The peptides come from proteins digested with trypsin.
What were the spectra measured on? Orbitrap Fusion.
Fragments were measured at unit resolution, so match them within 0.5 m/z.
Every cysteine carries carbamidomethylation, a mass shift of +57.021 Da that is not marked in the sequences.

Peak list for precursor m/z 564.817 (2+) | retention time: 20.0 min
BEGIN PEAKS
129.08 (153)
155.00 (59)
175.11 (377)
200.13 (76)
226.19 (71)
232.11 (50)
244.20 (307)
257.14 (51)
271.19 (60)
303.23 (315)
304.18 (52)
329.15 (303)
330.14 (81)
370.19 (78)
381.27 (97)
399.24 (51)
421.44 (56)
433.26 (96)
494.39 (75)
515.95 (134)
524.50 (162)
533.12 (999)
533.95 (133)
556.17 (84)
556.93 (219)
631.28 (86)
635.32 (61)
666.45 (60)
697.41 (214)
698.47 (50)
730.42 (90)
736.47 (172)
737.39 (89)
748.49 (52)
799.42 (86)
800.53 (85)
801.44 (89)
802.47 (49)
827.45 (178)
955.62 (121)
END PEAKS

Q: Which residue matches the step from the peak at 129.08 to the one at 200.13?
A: The observed gap, 71.05, agrees with the residue mass of alanine (A), 71.04.

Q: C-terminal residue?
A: K (lysine).

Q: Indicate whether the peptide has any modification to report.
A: Modifications to report: none.

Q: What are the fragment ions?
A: 244.20 y2 | 381.27 y3 | 494.39 y4 | 631.28 y5 | 730.42 y6 | 801.44 y7 | 129.08 b2 | 200.13 b3 | 399.24 b5 | 635.32 b7 | 748.49 b8 | 226.19 y2-H2O | 802.47 y7 iso1

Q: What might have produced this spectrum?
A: AGAQAVHLHPK - 99%

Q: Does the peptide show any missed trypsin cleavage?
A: Missed cleavages: none.

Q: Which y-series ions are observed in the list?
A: y2, y3, y4, y5, y6 and y7.